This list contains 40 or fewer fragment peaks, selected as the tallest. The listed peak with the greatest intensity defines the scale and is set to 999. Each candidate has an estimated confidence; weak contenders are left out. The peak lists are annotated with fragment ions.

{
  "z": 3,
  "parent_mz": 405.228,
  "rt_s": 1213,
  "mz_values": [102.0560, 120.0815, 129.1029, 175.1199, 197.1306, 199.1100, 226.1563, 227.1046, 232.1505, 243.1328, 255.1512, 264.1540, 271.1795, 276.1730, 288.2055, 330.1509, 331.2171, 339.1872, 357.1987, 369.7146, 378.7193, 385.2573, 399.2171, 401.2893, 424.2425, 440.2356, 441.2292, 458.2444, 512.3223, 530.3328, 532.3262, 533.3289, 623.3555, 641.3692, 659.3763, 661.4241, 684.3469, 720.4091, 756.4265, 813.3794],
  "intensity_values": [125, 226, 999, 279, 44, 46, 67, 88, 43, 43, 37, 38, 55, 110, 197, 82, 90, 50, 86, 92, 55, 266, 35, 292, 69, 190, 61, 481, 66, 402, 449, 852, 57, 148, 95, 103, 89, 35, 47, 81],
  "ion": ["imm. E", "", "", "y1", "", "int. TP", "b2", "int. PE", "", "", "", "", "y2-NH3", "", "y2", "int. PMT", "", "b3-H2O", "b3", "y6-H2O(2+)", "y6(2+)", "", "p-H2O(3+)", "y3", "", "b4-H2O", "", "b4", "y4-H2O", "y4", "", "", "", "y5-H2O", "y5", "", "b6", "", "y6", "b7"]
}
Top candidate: KPMTPEELLR
Confidence: very strong
Modified residues: none
Elemental formula: C53H92N14O16S
Cleavages seen: 8 of 9
Protein: Tyrosine--tRNA ligase (tyrS, A0A8S0XV30)

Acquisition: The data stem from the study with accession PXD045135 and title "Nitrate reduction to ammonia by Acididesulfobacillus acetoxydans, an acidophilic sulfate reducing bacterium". The sample is from Acididesulfobacillus acetoxydans. Digestion enzyme: trypsin. The measurements used Orbitrap Exploris 480 as the mass spectrometer and HCD for fragmentation.